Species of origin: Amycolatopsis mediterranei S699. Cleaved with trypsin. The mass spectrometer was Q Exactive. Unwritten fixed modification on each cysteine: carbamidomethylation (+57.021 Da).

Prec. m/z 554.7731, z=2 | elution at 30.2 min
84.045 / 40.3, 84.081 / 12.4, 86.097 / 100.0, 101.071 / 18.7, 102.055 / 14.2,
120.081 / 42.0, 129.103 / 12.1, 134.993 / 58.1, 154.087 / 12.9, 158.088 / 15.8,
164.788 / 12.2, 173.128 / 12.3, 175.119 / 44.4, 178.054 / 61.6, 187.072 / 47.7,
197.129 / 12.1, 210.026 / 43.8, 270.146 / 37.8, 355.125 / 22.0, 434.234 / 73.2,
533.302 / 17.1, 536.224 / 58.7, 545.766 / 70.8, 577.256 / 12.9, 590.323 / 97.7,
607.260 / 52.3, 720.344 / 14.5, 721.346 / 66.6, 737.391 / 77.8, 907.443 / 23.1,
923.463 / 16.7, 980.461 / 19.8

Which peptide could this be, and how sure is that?
QGGEFGVTTGR
ID confidence: 0.99
Other candidates: none in contention

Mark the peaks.
84.045 = imm. E-H2O; 101.071 = a1; 102.055 = imm. E; 120.081 = imm. F; 175.119 = y1; 187.072 = GE internal; 355.125 = b4-NH3; 434.234 = y4; 533.302 = y5; 545.766 = precursor-H2O++; 590.323 = y6; 737.391 = y7; 923.463 = y9

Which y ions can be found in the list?
y1, y4, y5, y6, y7 and y9.

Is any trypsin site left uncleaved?
No missed cleavages.

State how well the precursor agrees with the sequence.
Expected m/z 554.7727; deviation +0.7 ppm.